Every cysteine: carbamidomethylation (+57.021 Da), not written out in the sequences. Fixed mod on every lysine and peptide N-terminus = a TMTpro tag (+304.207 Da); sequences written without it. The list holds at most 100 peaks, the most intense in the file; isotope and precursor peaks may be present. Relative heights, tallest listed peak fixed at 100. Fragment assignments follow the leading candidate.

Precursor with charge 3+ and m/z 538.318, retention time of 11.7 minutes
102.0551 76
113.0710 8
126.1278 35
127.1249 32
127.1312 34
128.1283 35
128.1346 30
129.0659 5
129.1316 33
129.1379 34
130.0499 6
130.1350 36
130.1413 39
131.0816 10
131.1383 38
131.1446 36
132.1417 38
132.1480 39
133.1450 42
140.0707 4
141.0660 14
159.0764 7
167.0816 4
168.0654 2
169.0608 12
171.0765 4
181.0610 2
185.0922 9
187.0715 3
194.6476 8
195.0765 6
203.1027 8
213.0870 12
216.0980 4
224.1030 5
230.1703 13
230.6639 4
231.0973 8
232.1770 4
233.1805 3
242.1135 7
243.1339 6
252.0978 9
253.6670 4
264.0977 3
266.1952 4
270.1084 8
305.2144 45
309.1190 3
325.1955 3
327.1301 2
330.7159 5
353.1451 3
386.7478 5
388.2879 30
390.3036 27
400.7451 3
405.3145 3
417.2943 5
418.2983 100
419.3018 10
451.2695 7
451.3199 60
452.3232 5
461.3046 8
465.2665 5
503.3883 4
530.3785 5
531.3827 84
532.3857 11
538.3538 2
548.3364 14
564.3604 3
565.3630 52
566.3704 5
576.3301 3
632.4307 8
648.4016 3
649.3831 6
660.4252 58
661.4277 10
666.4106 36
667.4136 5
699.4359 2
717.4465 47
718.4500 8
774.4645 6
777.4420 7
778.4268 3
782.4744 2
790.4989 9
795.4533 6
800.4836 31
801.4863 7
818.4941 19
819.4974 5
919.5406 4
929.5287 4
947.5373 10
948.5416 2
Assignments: y1 451.3199; y2 565.3630; y3 666.4106; y4 795.4533; b1 418.2983; b2 531.3827; b3 660.4252; b4 717.4465; b5 818.4941; b6 947.5373; y2-NH3 548.3364; y3-H2O 648.4016; y3-NH3 649.3831; y3-NH3++ 325.1955; y4-H2O 777.4420; y4-NH3 778.4268; b4-H2O 699.4359; b5-H2O 800.4836; b6-H2O 929.5287; a1 390.3036; a2 503.3883; a3 632.4307; a5 790.4989; a6 919.5406; int(GT-CO) 131.0816; int(GT-H2O) 141.0660; int(GT) 159.0764; int(EG-H2O) 169.0608; int(EG) 187.0715; int(TE-CO) 203.1027; int(TE-H2O) 213.0870; int(TN) 216.0980; int(TE) 231.0973; int(LE) 243.1339; imm(E) 102.0551; intact tag 305.2144; reporter 126.1278; reporter 127.1249; reporter 127.1312; reporter 128.1283; reporter 128.1346; reporter 129.1316; reporter 129.1379; reporter 130.1350; reporter 130.1413; reporter 131.1383; reporter 131.1446; reporter 132.1417; reporter 132.1480; reporter 133.1450; b1 isotope 419.3018; y1 isotope 452.3232; b2 isotope 532.3857; y2 isotope 566.3704; b3 isotope 661.4277; y3 isotope 667.4136; b4 isotope 718.4500; b5-H2O isotope 801.4863; b5 isotope 819.4974; b6 isotope 948.5416
Possible sequences: {"ILEGTETNK": "99%"}
Theoretical neutral mass: 1611.9329 Da; Share of listed intensity explained: 86%; Cleavages seen: 8 of 8; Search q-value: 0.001; Protein: Small ribosomal subunit protein mS22 (Mrps22, Q9CXW2); Species: Mus musculus; Measured neutral mass: 1611.932 Da; Stretches of unproven order: none

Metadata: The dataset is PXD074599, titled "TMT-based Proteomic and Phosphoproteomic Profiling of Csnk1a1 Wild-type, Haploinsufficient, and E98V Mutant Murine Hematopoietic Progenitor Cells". Taxonomy: Mus musculus. Sample conditions: material: hematopoietic progenitor cells; extract: total proteome; mixed genotypes: Csnk1a1 wild type, heterozygous floxed, haploinsufficient, E98V mutant; fraction: 28. Peptides were generated by digestion with trypsin. Precursors were fragmented using HCD; instrument: Orbitrap Exploris 480.